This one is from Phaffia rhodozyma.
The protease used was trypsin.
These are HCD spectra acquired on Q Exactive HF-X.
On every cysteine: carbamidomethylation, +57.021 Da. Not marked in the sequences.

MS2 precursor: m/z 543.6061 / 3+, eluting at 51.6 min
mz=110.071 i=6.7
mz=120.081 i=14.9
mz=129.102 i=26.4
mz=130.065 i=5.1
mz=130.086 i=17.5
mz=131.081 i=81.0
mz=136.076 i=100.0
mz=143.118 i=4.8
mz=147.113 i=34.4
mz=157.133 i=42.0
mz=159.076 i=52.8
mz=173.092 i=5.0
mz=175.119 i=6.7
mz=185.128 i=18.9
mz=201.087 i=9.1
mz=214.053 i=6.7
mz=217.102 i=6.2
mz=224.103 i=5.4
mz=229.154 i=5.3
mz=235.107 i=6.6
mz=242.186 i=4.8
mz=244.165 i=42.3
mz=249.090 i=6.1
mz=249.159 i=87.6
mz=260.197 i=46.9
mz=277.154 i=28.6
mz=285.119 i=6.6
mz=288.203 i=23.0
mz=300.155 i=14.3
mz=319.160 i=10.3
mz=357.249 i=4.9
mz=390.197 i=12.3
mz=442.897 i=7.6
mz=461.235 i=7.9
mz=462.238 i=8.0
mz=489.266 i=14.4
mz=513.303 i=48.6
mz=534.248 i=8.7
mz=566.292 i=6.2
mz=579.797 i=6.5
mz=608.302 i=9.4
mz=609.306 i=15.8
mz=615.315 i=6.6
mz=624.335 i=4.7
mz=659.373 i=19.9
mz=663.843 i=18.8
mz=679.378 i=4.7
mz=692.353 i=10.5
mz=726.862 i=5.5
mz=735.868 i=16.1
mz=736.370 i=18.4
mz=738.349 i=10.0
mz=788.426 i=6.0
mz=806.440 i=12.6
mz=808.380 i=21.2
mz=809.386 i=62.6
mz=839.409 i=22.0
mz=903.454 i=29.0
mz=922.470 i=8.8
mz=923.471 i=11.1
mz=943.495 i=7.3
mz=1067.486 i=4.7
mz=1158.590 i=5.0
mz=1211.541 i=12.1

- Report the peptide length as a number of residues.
  17 residues.

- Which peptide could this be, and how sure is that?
  1) SASGPATNHFGIGGDIK (99%)

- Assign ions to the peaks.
  imm(H) at 110.071; imm(F) at 120.081; y1-H2O at 129.102; y1-NH3 at 130.086; a2 at 131.081; y1 at 147.113; b2 at 159.076; y2-H2O at 242.186; y2 at 260.197; b4-H2O at 285.119; y5 at 489.266; y11²⁺ at 579.797; y12²⁺ at 615.315; y7 at 659.373; y13²⁺ at 663.843; y14²⁺ at 692.353; y15-H2O²⁺ at 726.862; y15²⁺ at 735.868; y15²⁺+i at 736.370; y8-H2O at 788.426; y8 at 806.440; y9 at 943.495; y11 at 1158.590
Another precursor seems to contribute: YLAEFAAGDK (2+, m/z 542.77): b2 at 277.154; y3 at 319.160; y4 at 390.197; y5 at 461.235; y6 at 608.302; y8 at 808.380